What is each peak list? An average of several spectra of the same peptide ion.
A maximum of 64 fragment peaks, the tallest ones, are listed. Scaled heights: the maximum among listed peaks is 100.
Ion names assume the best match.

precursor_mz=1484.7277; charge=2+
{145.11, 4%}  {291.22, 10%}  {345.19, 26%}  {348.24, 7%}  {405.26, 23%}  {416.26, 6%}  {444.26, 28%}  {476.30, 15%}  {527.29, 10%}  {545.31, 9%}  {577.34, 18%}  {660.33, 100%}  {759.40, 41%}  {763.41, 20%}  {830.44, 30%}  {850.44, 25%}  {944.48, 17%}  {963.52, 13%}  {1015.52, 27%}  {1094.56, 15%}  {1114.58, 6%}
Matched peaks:
y1: 291.22
y2: 348.24
y3: 405.26
y4: 476.30
y5: 577.34
y7: 763.41
y8: 850.44
y9: 963.52
y10: 1094.56
b2: 345.19
b3: 444.26
b4: 545.31
b5: 660.33
b6: 759.40
b7: 830.44
b8: 944.48
b9: 1015.52
b10: 1114.58
b4-H2O: 527.29
a3: 416.26
intact tag: 145.11
Interpretation: (+144.10)-AEVTDVANAVLDGTDC(+57.02)VMLSGETAGGK(+144.10)
ID confidence: 0.99
Formula: C117[13C]6H206N32[15N]2O46S2
Theoretical neutral mass: 2967.4409 Da
Share of listed intensity explained: 100%
Bonds covered: 18 of 26
Residues the ladder does not order: A1-E2, L11-V17, G21-E22

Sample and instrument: Organism of origin: Plasmodium falciparum. Fragmentation used: HCD.